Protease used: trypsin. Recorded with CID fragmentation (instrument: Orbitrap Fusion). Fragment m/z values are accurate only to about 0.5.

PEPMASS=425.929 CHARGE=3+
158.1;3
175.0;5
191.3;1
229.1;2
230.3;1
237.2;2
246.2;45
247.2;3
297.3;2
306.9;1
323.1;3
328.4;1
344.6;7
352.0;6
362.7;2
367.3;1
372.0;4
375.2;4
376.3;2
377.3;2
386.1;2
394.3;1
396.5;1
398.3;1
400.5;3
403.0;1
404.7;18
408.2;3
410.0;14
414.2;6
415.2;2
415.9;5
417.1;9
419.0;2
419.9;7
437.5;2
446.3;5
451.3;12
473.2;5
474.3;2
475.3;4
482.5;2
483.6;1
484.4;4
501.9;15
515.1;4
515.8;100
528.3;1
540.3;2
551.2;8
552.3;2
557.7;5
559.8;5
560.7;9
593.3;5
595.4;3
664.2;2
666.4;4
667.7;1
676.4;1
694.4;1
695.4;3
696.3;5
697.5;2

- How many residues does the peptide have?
  9 amino acid residues.

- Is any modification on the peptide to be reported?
  Yes, this peptide has a TMT 6/10/11-plex tag on the N-terminus.

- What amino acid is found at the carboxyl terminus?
  Arginine (R)

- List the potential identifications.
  {"(tmt)-RLLAFAEAR": "very strong, 99%"}

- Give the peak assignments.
  175.0 y1, 246.2 y2, 375.2 y3, 446.3 y4, 593.3 y5, 297.3 y5++, 415.9 b5++, 451.3 b6++, 515.8 b7++, 551.2 b8++

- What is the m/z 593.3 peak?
  Assignment for m/z 593.3: y5, i.e. the last 5 residues (FAEAR), charge 1+.